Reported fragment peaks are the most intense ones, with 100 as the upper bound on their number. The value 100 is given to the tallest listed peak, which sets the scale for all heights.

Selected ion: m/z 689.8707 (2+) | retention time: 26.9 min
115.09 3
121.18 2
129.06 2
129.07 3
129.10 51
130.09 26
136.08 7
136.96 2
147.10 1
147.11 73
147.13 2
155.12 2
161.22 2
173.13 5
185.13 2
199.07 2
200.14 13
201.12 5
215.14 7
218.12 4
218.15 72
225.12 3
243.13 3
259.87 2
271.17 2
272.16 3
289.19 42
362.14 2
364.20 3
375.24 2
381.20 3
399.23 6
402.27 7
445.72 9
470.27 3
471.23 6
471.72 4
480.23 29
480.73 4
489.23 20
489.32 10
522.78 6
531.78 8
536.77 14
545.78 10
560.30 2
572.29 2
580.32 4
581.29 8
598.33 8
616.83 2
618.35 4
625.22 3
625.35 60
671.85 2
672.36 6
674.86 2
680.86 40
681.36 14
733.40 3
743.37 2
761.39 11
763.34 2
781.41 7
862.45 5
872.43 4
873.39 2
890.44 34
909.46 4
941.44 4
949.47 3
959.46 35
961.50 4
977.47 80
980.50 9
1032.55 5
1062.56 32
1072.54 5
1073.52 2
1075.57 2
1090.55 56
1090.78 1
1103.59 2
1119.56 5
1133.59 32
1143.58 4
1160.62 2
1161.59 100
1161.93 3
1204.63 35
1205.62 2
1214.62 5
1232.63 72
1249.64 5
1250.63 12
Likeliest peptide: EIRAQYESLAAK [confident, 99%]
Modified residues: none | Matched intensity: 87% | Bond coverage: 11 of 11 | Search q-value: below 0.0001
Matched peaks: 147.11: y1 +K, 218.15: y2 +A, 289.19: y3 +A, 402.27: y4 +L, 618.35: y6 +ES, 781.41: y7 +Y, 909.46: y8 +Q, 980.50: y9 +A, 625.35: y11++ +IR, 243.13: b2 +EI, 399.23: b3 +R, 470.27: b4 +A, 598.33: b5 +Q, 761.39: b6 +Y, 381.20: b6++, 890.44: b7 +E, 445.72: b7++, 977.47: b8 +S, 1090.55: b9 +L, 545.78: b9++, 1161.59: b10 +A, 581.29: b10++, 1232.63: b11 +A, 129.10: y1-H2O, 130.09: y1-NH3, 200.14: y2-H2O, 201.12: y2-NH3, 271.17: y3-H2O, 272.16: y3-NH3, 560.30: y10-NH3++, 616.83: y11-NH3++, 225.12: b2-H2O, 580.32: b5-H2O, 872.43: b7-H2O, 959.46: b8-H2O, 480.23: b8-H2O++, 480.73: b8-NH3++, 1072.54: b9-H2O, 1073.52: b9-NH3, 536.77: b9-H2O++, 1143.58: b10-H2O, 572.29: b10-H2O++, 1214.62: b11-H2O, 215.14: a2, 733.40: a6, 949.47: a8, 1062.56: a9, 1133.59: a10, 1204.63: a11, 680.86: prec-H2O++, 681.36: prec-NH3++, 185.13: internal LA, 136.08: imm. Y

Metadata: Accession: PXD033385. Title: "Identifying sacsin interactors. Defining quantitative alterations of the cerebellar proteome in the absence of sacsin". Species in the dataset: Homo sapiens and Mus musculus. Sample conditions: strain: C57BL/6; material: cerebellum; genotype: wild type; extract: whole tissue lysate (8 M urea); method: Orbitrap Exploris 480. Digestion: trypsin. The experiment used HCD for fragmentation.